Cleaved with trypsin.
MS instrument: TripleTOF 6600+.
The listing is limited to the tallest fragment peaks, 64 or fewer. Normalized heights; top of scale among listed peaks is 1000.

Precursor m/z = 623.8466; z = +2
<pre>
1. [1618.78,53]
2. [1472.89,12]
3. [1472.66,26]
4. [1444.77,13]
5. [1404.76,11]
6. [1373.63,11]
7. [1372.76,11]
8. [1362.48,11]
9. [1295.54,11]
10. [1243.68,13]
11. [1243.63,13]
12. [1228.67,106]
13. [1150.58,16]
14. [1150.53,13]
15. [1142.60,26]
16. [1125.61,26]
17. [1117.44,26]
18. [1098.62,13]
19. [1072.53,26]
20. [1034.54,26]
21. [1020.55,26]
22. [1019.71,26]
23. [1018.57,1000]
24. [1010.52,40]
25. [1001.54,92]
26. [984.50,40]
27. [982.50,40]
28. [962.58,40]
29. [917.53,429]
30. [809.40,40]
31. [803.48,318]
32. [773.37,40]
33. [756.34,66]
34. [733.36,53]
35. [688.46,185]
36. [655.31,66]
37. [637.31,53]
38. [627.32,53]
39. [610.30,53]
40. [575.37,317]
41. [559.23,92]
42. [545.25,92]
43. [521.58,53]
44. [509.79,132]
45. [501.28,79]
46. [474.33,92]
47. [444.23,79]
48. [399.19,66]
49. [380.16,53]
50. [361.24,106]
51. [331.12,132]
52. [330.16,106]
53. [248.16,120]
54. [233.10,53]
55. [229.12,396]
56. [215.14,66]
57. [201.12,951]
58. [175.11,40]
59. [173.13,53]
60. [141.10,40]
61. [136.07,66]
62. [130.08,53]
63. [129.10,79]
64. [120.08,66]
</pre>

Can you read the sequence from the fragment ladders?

The 2+ precursor ion, m/z 623.8466, has neutral mass 1245.679 Da.

y ions in order from the C-terminus, measured from water plus a proton (19.018):
y2 248.16: +229.14 = possibly K + T (order not shown)
y3 361.24: +113.08 = L/I
y4 474.33: +113.09 = L/I
y5 575.37: +101.04 = T
y6 688.46: +113.09 = L/I
y7 803.48: +115.02 = D
y8 917.53: +114.05 = N
y9 1018.57: +101.04 = T
From the last y ion to the intact peptide (MH+): 228.12 = possibly D + L/I, or E + V (order not shown)

b ions, from the N-terminus, starting at a proton (1.007):
b2 229.12: +228.11 = possibly D + L/I, or E + V, or M + P (order not shown)
b3 330.16: +101.04 = T
b5 559.23: +229.07 = possibly D + N (order not shown)
b7 773.37: +214.14 = possibly L/I + T (order not shown)

Partial sequence: <gap 228.11>TNDLTLL<gap 229.14>. Leu and Ile weigh the same, so both are written L.

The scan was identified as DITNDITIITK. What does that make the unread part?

228.11 Da is DI, whose residues add up to 228.111.
229.14 Da is TK, whose residues add up to 229.143.
The peptide's calculated mass is 1245.682 Da.

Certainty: confident
Assigned peaks: y9 1018.57; a2 201.12; y8 917.53; b2 229.12; y7 803.48; y5 575.37; y6 688.46; TND internal 331.12; y9^2 509.79; y2 248.16; b3 330.16; y3 361.24; y9-NH3 1001.54; y4 474.33; b5 559.23; y1-H2O 129.10; y9-NH3^2 501.28; IT internal 215.14; b7-NH3 756.34; y1-NH3 130.08; b7 773.37; b9-NH3 982.50